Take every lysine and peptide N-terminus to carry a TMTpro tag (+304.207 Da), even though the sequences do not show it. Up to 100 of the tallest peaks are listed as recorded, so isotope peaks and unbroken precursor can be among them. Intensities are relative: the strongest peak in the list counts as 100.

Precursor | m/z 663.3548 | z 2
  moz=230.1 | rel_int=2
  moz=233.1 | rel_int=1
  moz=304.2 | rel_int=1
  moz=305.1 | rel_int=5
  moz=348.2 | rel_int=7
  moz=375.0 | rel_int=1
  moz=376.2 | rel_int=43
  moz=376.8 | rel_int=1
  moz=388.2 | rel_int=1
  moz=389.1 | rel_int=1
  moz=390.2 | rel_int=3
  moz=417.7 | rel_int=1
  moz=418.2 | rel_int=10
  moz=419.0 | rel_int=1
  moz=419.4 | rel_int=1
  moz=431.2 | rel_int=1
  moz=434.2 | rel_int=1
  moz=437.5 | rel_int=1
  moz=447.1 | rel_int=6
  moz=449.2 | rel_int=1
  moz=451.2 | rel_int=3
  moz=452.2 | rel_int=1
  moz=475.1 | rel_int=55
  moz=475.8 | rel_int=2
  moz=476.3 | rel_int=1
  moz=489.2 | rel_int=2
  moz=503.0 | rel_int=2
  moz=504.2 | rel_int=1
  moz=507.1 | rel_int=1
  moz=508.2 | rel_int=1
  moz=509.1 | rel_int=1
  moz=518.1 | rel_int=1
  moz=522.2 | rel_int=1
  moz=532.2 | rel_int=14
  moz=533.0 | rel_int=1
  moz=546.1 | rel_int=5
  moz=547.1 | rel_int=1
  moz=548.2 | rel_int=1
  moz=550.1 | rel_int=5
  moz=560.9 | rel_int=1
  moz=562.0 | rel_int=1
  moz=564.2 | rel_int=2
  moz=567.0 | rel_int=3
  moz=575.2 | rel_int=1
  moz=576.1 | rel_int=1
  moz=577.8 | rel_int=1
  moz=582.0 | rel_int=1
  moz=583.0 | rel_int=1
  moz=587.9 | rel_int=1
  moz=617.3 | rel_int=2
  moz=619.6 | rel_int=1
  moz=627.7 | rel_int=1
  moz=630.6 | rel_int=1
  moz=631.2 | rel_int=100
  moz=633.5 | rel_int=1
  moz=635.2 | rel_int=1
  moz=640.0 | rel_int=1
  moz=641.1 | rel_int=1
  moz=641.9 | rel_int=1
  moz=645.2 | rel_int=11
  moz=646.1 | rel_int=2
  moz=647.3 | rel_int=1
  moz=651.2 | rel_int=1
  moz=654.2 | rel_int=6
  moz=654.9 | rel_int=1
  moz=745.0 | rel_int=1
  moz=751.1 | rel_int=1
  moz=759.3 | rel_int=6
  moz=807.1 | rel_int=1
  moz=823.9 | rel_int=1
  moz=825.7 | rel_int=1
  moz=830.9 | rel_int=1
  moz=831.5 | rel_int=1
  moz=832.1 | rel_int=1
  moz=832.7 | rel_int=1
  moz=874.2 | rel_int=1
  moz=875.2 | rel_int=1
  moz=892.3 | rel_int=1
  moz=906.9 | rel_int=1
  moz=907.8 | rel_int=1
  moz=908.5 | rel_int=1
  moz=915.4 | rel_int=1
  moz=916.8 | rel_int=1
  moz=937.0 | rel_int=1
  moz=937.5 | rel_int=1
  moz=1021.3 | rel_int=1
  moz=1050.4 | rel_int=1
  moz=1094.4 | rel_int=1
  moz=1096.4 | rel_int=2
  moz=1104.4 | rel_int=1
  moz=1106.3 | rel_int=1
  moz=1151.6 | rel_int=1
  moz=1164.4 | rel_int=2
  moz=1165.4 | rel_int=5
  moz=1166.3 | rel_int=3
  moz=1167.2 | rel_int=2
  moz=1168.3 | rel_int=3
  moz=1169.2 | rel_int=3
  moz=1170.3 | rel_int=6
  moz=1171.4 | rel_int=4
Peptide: M[Oxidation]DAIGELTR (confidence 90%)
Modified residues: oxidation on M1
Molecular formula: C49[13C]7H97N13[15N]2O19S
Bond coverage: 1 of 8
Neutral mass: 1324.695 Da
Order not shown by the fragments: M1-D2, A3-R9
What each peak is: 759.3: y7

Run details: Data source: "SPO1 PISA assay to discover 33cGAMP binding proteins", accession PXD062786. Sample from Bacillus phage SPO1. Recorded for this sample: material: phage-infected cell lysate; extract: soluble protein after heat treatment (PISA); multiplexed conditions: buffer control, 3′3′-cGAMP 200 µM, 3′3′-cGG 200 µM; heat gradient 48–58 °C. The proteins were cleaved with trypsin. Mass spectrometer Orbitrap Eclipse, fragmentation CID. Fragments were measured at unit resolution, so match them within 0.5 m/z.